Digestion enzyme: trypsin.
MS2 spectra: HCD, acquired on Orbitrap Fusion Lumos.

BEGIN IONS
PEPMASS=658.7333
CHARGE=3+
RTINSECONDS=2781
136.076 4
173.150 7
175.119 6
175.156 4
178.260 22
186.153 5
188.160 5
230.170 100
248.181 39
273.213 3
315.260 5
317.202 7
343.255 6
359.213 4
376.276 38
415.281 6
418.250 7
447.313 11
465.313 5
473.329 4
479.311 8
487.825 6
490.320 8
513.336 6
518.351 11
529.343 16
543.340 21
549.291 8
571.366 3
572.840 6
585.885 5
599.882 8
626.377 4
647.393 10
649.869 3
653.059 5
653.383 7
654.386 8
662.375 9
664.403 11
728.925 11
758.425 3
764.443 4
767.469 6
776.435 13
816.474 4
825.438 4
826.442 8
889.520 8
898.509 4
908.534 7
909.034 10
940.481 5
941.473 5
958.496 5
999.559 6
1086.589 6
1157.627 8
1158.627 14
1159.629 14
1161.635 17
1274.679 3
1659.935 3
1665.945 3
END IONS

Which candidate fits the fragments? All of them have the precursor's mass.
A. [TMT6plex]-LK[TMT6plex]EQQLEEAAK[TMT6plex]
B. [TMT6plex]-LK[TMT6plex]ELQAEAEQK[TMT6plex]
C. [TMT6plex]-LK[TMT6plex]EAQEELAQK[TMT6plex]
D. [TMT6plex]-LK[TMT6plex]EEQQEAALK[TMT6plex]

[TMT6plex]-LK[TMT6plex]EQQLEEAAK[TMT6plex], listed as A. In terms of matched b and y ions, the counts are 16 for A, 6 for B, 5 for C and 5 for D.

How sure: secure
Fragment assignments:
- 230.170: tag ion
- 315.260: a1
- 343.255: b1
- 376.276: y1
- 415.281: b3(2+)
- 447.313: y2
- 479.311: b4(2+)
- 518.351: y3
- 543.340: b5(2+)
- 599.882: b6(2+)
- 647.393: y4
- 653.059: precursor-17(3+)
- 664.403: b7(2+)
- 728.925: b8(2+)
- 758.425: y5-18
- 764.443: b9(2+)
- 776.435: y5
- 816.474: y10(2+)
- 889.520: y6
- 999.559: y7-18
- 1274.679: y9